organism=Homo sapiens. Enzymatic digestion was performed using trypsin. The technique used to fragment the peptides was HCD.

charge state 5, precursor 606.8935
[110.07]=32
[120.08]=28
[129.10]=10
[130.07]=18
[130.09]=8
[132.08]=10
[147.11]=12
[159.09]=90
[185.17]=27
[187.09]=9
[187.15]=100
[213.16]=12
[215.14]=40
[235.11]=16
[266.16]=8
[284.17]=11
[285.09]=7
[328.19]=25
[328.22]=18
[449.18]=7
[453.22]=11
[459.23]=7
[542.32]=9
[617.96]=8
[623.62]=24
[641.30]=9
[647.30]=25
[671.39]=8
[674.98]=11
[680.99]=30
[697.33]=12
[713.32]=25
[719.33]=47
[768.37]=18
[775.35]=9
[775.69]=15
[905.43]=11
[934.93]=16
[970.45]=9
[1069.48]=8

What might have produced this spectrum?
TILVDFWDTAGQERFQSMHASYYHK (0.99)

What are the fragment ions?
y1 147.11
y2 284.17
y5 697.33
y6 768.37
y7 905.43
y7++ 453.22
y15++ 934.93
y15+++ 623.62
y16++ 970.45
y16+++ 647.30
y17+++ 680.99
y18+++ 719.33
b2 215.14
b3 328.22
b5 542.32
y1-H2O 129.10
y1-NH3 130.09
y2-H2O 266.16
y18-H2O++ 1069.48
b6-H2O 671.39
a2 187.15
internal LV-CO 185.17
internal LV 213.16
internal LVD 328.19
internal DFW 449.18
imm H 110.07
imm F 120.08
imm W 159.09

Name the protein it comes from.
Rab-like protein 2A (RABL2A, Q9UBK7), residues 69 to 93 (shared; other genes: 1).

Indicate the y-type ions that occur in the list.
y1, y2, y5, y6, y7, y15, y16, y17 and y18.